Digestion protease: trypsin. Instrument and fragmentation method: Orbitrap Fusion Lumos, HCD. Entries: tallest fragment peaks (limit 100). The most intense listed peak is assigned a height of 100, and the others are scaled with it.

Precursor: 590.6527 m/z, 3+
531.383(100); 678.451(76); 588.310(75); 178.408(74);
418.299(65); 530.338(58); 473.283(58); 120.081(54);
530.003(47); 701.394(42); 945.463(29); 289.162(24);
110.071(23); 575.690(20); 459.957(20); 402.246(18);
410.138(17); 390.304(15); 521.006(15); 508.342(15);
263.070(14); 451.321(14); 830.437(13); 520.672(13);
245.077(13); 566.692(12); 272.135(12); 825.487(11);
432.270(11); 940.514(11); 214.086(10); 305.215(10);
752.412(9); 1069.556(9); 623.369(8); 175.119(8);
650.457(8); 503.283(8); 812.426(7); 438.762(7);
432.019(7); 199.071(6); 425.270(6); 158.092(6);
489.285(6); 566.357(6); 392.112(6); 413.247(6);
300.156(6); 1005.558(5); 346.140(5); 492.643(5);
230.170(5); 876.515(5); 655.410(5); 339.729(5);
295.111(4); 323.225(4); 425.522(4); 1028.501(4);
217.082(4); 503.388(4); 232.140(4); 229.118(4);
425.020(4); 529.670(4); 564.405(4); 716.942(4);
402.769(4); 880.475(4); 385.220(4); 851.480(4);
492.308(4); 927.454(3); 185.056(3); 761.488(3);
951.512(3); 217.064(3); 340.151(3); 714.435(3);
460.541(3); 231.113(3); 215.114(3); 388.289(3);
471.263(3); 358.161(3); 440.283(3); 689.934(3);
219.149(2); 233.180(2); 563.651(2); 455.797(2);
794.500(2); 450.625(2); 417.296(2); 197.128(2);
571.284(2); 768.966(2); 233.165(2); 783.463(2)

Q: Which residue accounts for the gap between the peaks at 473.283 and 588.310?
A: A residue mass of 115.027, that of aspartate (D), matches the observed gap of 115.027.

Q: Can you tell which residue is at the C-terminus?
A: That is arginine (R).

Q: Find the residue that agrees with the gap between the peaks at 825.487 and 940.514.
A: Spacing 115.027 -> aspartate (D), residue mass 115.027.

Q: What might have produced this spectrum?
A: (tmtpro)-IIFM(ox)DEIDAIGGR
Reliability: 0.99

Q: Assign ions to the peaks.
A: imm(F) 120.081, y(1)-NH3 158.092, y(1) 175.119, y(2)-NH3 215.114, int DE-CO 217.082, int ID 229.118, y(2) 232.140, int DE 245.077, int M(ox)D 263.070, y(3)-NH3 272.135, y(3) 289.162, int FM(ox) 295.111, int IDA 300.156, cleaved tag 305.215, int DEI-H2O 340.151, int DEI 358.161, y(4)-NH3 385.220, a(1) 390.304, int M(ox)DE 392.112, y(4) 402.246, int FM(ox)D 410.138, b(1) 418.299, y(5) 473.283, a(2) 503.388, b(2) 531.383, y(6)-NH3 571.284, y(6) 588.310, a(3) 650.457, b(3) 678.451, y(7) 701.394, b(4)-CH4SO 761.488, y(8)-H2O 812.426, b(4) 825.487, y(8) 830.437, b(5)-CH4SO 876.515, y(9)-H2O 927.454, b(5) 940.514, y(9) 945.463, b(6)-CH4SO 1005.558, y(10)-CH4SO 1028.501, b(6) 1069.556